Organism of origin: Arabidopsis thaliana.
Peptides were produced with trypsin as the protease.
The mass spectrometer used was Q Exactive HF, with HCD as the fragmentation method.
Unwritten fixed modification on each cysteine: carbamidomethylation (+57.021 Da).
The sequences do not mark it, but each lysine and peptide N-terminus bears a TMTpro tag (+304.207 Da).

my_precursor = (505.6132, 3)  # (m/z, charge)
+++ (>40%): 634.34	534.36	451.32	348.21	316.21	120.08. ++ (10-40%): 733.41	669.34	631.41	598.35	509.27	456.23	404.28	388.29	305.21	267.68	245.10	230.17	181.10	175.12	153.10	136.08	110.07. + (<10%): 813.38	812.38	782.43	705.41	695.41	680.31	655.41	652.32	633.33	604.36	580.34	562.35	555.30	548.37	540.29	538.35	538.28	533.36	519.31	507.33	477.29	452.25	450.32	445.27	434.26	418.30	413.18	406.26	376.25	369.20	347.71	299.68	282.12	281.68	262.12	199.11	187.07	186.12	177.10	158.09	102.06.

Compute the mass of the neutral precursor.
Computed: 1513.818 Da. Method: (m/z − 1.00728) × 3.

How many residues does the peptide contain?
The peptide is 11 residues long.

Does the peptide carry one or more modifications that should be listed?
No modifications to list.

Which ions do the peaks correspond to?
{"175.12": "y1", "369.20": "y3", "456.23": "y4", "555.30": "y5", "669.34": "y6", "782.43": "y7", "404.28": "b1", "519.31": "b2", "634.34": "b3", "733.41": "b4", "158.09": "y1-NH3", "652.32": "y6-NH3", "705.41": "a4", "282.12": "int SGH", "110.07": "imm H", "305.21": "cleaved tag"}

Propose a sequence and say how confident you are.
VDDVINVSGHR
Reliability: high

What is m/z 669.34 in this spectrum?
Assignment for m/z 669.34: y6, i.e. the last 6 residues (NVSGHR), charge 1+.

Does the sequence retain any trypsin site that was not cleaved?
Zero.